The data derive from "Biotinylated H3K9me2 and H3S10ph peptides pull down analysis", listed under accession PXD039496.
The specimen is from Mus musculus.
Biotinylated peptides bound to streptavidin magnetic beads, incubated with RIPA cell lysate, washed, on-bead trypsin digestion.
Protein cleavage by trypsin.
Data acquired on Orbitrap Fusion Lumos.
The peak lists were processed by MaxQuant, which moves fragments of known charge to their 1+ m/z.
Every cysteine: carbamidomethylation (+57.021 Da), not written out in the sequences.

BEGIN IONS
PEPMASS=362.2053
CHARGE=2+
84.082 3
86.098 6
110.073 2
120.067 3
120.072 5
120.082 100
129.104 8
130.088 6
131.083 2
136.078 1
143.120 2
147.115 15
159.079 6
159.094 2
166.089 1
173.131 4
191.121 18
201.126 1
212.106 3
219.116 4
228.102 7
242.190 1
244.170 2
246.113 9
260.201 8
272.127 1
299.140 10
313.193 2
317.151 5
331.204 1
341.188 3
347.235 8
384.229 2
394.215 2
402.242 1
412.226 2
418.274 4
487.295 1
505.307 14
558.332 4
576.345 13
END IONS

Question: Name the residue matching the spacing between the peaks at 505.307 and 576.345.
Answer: The match is alanine (A): gap 71.038, residue mass 71.037.

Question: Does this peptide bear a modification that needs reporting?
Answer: No, none to report.

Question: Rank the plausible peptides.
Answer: FASASIK (99%)

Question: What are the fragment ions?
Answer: K-NH3 immonium = 84.082 | L/I immonium = 86.098 | F immonium = 120.082 | y1-H2O+ = 129.104 | y1-NH3+ = 130.088 | internal AS-CO = 131.083 | y1+ = 147.115 | internal AS = 159.079 | a2+ = 191.121 | y4-NH3++ = 201.126 | b2+ = 219.116 | internal SAS-H2O = 228.102 | y2-H2O+ = 242.190 | internal SAS = 246.113 | y2+ = 260.201 | internal ASAS = 317.151 | y3+ = 347.235 | y4+ = 418.274 | y5-H2O+ = 487.295 | y5+ = 505.307 | y6-H2O+ = 558.332 | y6+ = 576.345

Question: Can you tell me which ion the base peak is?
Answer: What appears at m/z 120.082 is F immonium, namely the immonium ion of phenylalanine.